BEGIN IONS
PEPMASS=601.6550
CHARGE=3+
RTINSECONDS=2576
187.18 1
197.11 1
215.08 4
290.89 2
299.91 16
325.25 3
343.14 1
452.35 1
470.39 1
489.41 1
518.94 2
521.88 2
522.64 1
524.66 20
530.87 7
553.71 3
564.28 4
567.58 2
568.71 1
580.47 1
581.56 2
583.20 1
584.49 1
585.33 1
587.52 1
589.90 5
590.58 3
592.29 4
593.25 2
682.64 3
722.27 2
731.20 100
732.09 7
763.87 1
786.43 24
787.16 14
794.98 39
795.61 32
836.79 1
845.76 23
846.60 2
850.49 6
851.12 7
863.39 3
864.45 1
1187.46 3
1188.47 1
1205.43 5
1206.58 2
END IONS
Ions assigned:
ion	m/z
y5 2+	299.91
y10 2+	553.71
y12 2+ +EE	682.64
y13 2+ +P	731.20
y14 2+ +Q	794.98
y15 2+ +T	845.76
y15 3+	564.28
b2 +IT	215.08
b11	1205.43
b3-H2O	325.25
b11-H2O	1187.46
y9 2+ or y14-H2O 3+	524.66
b11-H2O M+1	1188.47
b11 M+1	1206.58
Peptide call: ITQPEEGATYDPLLKK [confident]
Mods: none
Error: -1.7 ppm
Share of listed intensity explained: 61%
Bond coverage: 6 of 15
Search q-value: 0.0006

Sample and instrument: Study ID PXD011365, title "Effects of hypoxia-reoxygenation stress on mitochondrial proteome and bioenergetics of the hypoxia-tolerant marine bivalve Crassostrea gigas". The sample analysed here came from Magallana gigas. The sample: material: gill mitochondria. Enzyme used for proteolysis: trypsin. Fragmentation was done with CID. MS2 resolution: low (0.5 m/z tolerance).